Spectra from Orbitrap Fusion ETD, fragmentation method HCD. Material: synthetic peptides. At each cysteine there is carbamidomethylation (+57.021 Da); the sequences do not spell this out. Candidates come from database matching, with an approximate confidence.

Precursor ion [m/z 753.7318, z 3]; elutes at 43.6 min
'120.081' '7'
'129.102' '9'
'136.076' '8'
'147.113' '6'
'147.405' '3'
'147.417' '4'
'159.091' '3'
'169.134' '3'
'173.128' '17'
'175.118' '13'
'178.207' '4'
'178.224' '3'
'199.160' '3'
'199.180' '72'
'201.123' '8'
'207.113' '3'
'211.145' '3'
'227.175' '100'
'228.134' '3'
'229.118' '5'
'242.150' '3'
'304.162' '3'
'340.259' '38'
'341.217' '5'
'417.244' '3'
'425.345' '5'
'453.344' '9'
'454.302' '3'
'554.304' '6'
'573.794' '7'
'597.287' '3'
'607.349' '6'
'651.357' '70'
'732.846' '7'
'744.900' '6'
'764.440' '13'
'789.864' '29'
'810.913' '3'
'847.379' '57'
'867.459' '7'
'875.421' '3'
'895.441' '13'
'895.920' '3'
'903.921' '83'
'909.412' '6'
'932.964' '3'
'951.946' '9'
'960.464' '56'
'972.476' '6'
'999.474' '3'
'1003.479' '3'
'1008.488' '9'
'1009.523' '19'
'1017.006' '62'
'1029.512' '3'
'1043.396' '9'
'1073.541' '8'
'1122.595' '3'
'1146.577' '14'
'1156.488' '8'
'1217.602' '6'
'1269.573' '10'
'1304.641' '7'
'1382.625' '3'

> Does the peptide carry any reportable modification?
No, there is none to report.

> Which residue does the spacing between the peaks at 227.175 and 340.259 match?
A gap of 113.084 fits leucine or isoleucine (L/I), residue mass 113.084.

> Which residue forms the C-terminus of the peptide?
The residue is arginine (R).

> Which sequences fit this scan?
{"ILLLIDNCSAHNMLPHLER": 0.99}

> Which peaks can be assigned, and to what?
  175.118 y1
  304.162 y2
  417.244 y3
  554.304 y4
  651.357 y5
  764.440 y6
  1009.523 y8
  1146.577 y9
  573.794 y9²⁺
  1304.641 y11
  732.846 y12²⁺
  789.864 y13²⁺
  847.379 y14²⁺
  903.921 y15²⁺
  960.464 y16²⁺
  1017.006 y17²⁺
  1073.541 y18²⁺
  227.175 b2
  340.259 b3
  453.344 b4
  951.946 y16-NH3²⁺
  1008.488 y17-NH3²⁺
  199.180 a2
  425.345 a4
  201.123 ID-CO internal
  211.145 LP internal
  229.118 ID internal

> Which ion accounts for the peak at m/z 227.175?
The ion at m/z 227.175 is b2, corresponding to the first 2 residues (IL), charge 1+.

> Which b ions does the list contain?
b2, b3 and b4.